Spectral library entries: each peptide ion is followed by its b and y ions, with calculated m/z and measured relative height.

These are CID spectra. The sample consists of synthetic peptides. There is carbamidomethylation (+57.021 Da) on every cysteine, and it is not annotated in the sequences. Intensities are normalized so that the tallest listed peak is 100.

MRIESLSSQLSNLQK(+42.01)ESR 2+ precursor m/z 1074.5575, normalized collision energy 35
BEGIN PEAKS
391.194  6 [y3+]
401.233  5 [b3+]
516.761  1 [b9++]
530.276  51 [b4+]
558.804  3 [y9++]
561.299  28 [y4+]
573.303  1 [b10++]
616.819  3 [b11++]
617.308  15 [b5+]
622.833  3 [y10++]
666.349  2 [y11++]
673.840  14 [b12++]
689.358  17 [y5+]
730.392  18 [b6+]
766.407  3 [y13++]
794.412  4 [b14++]
802.442  24 [y6+]
809.923  3 [y14++]
817.424  21 [b7+]
874.445  5 [y15++]
879.464  9 [b15++]
904.456  15 [b8+]
916.485  33 [y7+]
930.987  1 [y16++]
943.986  13 [b16++]
987.502  13 [b17++]
1003.517  88 [y8+]
1009.037  26 [y17++]
1032.514  54 [b9+]
1116.601  42 [y9+]
1145.598  36 [b10+]
1232.630  19 [b11+]
1244.659  21 [y10+]
1331.691  35 [y11+]
1346.673  48 [b12+]
1418.723  83 [y12+]
1459.757  26 [b13+]
1531.807  32 [y13+]
1587.816  20 [b14+]
1618.839  100 [y14+]
1747.882  11 [y15+]
1757.921  12 [b15+]
1860.966  23 [y16+]
1886.964  40 [b16+]
1973.996  10 [b17+]
END PEAKS

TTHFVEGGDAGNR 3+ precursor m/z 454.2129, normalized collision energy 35
BEGIN PEAKS
175.119  3 [y1+]
203.103  1 [b2+]
209.114  7 [y4++]
244.119  2 [b4++]
266.627  9 [y5++]
289.162  8 [y2+]
293.653  5 [b5++]
295.138  6 [y6++]
323.649  17 [y7++]
340.162  5 [b3+]
346.183  100 [y3+]
358.174  18 [b6++]
386.685  10 [b7++]
388.170  10 [y8++]
415.196  18 [b8++]
417.220  47 [y4+]
437.704  8 [y9++]
472.709  39 [b9++]
487.230  5 [b4+]
508.228  31 [b10++]
511.239  2 [y10++]
532.247  23 [y5+]
536.738  4 [b11++]
579.768  9 [y11++]
586.298  20 [b5+]
589.269  11 [y6+]
593.760  2 [b12++]
630.292  3 [y12++]
646.290  23 [y7+]
715.341  24 [b6+]
772.362  6 [b7+]
775.333  2 [y8+]
829.384  6 [b8+]
944.411  6 [b9+]
END PEAKS

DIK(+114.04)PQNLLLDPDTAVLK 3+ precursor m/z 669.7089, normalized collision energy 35
BEGIN PEAKS
215.655  1 [y4++]
229.118  4 [b2+]
260.197  2 [y2+]
284.658  2 [b4++]
323.692  1 [y6++]
359.265  4 [y3+]
372.219  16 [y7++]
429.732  4 [y8++]
430.302  3 [y4+]
462.251  17 [b7++]
471.256  89 [b3+]
486.274  9 [y9++]
518.793  43 [b8++]
531.350  5 [y5+]
542.816  12 [y10++]
568.309  7 [b4+]
575.335  47 [b9++]
599.358  14 [y11++]
632.848  43 [b10++]
646.377  10 [y6+]
656.380  14 [y12++]
681.375  8 [b11++]
696.367  3 [b5+]
720.409  3 [y13++]
743.430  54 [y7+]
768.935  100 [y14++]
789.412  7 [b13++]
810.410  10 [b6+]
824.931  11 [b14++]
858.457  65 [y8+]
874.465  10 [b15++]
890.004  45 [y15++]
923.495  8 [b7+]
931.007  13 [b16++]
946.546  3 [y16++]
971.541  53 [y9+]
1036.579  15 [b8+]
1084.625  13 [y10+]
1149.663  2 [b9+]
1264.690  4 [b10+]
END PEAKS

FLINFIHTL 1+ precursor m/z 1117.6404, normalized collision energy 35
BEGIN PEAKS
370.208  10 [y3+]
483.293  5 [y4+]
488.287  4 [b4+]
630.361  3 [y5+]
635.355  15 [b5+]
744.404  10 [y6+]
748.439  14 [b6+]
857.488  25 [y7+]
885.498  70 [b7+]
986.546  100 [b8+]
END PEAKS

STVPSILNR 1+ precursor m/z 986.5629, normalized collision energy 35
BEGIN PEAKS
289.162  4 [y2+]
385.208  14 [b4+]
402.246  9 [y3+]
472.240  4 [b5+]
515.330  24 [y4+]
585.324  8 [b6+]
602.362  13 [y5+]
698.408  4 [b7+]
699.415  100 [y6+]
798.483  31 [y7+]
812.451  3 [b8+]
899.531  13 [y8+]
END PEAKS

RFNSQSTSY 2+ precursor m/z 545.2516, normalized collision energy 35
BEGIN PEAKS
182.081  44 [y1+]
269.113  69 [y2+]
304.177  5 [b2+]
370.161  12 [y3+]
411.199  3 [b7++]
418.220  15 [b3+]
454.715  39 [b8++]
457.193  28 [y4+]
505.252  20 [b4+]
585.251  8 [y5+]
633.310  47 [b5+]
672.284  9 [y6+]
720.342  27 [b6+]
786.326  5 [y7+]
821.390  90 [b7+]
908.422  100 [b8+]
END PEAKS

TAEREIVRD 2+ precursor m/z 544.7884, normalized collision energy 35
BEGIN PEAKS
173.092  2 [b2+]
229.622  1 [b4++]
290.146  4 [y2+]
302.135  2 [b3+]
389.214  5 [y3+]
394.225  36 [y6++]
400.219  2 [b7++]
458.236  9 [b4+]
478.270  100 [b8++]
494.265  7 [y8++]
502.298  12 [y4+]
587.278  8 [b5+]
631.341  11 [y5+]
700.362  13 [b6+]
799.431  21 [b7+]
END PEAKS

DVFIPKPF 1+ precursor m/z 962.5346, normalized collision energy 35
BEGIN PEAKS
362.171  11 [b3+]
391.234  2 [y3+]
475.255  4 [b4+]
488.287  100 [y4+]
572.308  2 [b5+]
601.371  6 [y5+]
748.439  9 [y6+]
797.456  4 [b7+]
847.508  15 [y7+]
END PEAKS

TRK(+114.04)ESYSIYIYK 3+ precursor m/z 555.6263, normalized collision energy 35
BEGIN PEAKS
212.134  1 [y3++]
250.651  2 [b3++]
258.156  11 [b2+]
293.665  1 [y4++]
310.176  15 [y2+]
315.172  14 [b4++]
350.207  9 [y5++]
358.688  14 [b5++]
393.723  5 [y6++]
423.260  19 [y3+]
440.220  46 [b6++]
475.255  29 [y7++]
483.736  34 [b7++]
500.294  47 [b3+]
518.771  14 [y8++]
540.278  41 [b8++]
583.292  3 [y9++]
586.324  81 [y4+]
621.809  23 [b9++]
629.337  25 [b4+]
678.351  19 [b10++]
699.408  47 [y5+]
704.361  9 [y10++]
716.369  15 [b5+]
759.883  13 [b11++]
782.412  3 [y11++]
786.440  100 [y6+]
879.432  10 [b6+]
949.503  20 [y7+]
966.464  3 [b7+]
1036.535  7 [y8+]
1079.548  1 [b8+]
END PEAKS

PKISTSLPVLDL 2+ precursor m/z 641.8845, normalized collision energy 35
BEGIN PEAKS
226.155  3 [b2+]
247.129  8 [y2+]
339.239  2 [b3+]
360.213  6 [y3+]
426.271  5 [b4+]
462.282  5 [b9++]
518.824  5 [b10++]
527.319  6 [b5+]
556.334  64 [y5+]
576.337  100 [b11++]
614.351  8 [b6+]
669.418  6 [y6+]
727.435  72 [b7+]
756.450  1 [y7+]
824.488  3 [b8+]
857.498  2 [y8+]
923.556  35 [b9+]
944.530  2 [y9+]
1036.640  25 [b10+]
1057.614  3 [y10+]
1151.667  3 [b11+]
END PEAKS

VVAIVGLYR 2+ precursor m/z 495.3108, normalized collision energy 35
BEGIN PEAKS
175.119  9 [y1+]
199.144  36 [b2+]
254.648  2 [y4++]
270.181  5 [b3+]
304.182  2 [y5++]
338.182  17 [y2+]
360.724  3 [y6++]
383.265  9 [b4+]
396.242  19 [y7++]
451.266  17 [y3+]
482.334  58 [b5+]
508.288  87 [y4+]
539.355  11 [b6+]
607.356  4 [y5+]
652.439  10 [b7+]
791.477  100 [y7+]
815.503  5 [b8+]
END PEAKS

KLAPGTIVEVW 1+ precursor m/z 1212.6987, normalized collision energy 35
BEGIN PEAKS
568.345  2 [b6+]
681.429  12 [b7+]
780.498  16 [b8+]
900.483  35 [y8+]
909.540  28 [b9+]
971.520  10 [y9+]
1008.609  100 [b10+]
1084.604  1 [y10+]
END PEAKS

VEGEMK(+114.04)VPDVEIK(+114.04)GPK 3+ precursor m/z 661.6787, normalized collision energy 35
BEGIN PEAKS
229.118  22 [b2+]
244.166  5 [y2+]
272.166  1 [y4++]
286.140  5 [b3+]
301.187  14 [y3+]
328.708  3 [y5++]
393.229  1 [y6++]
394.684  3 [b6++]
415.182  19 [b4+]
442.764  16 [y7++]
444.218  7 [b7++]
492.745  2 [b8++]
500.277  3 [y8++]
543.325  20 [y4+]
546.223  9 [b5+]
548.803  100 [y9++]
550.258  7 [b9++]
598.338  35 [y10++]
599.792  20 [b10++]
656.409  6 [y5+]
719.407  34 [y11++]
720.856  8 [b12++]
785.452  66 [y6+]
788.361  16 [b6+]
841.925  13 [b13++]
849.448  13 [y13++]
870.435  18 [b14++]
877.959  96 [y14++]
884.520  12 [y7+]
887.429  53 [b7+]
918.962  10 [b15++]
942.480  12 [y15++]
984.482  2 [b8+]
999.547  11 [y8+]
1096.600  38 [y9+]
1099.509  6 [b9+]
1195.668  4 [y10+]
1198.577  1 [b10+]
1327.620  2 [b11+]
END PEAKS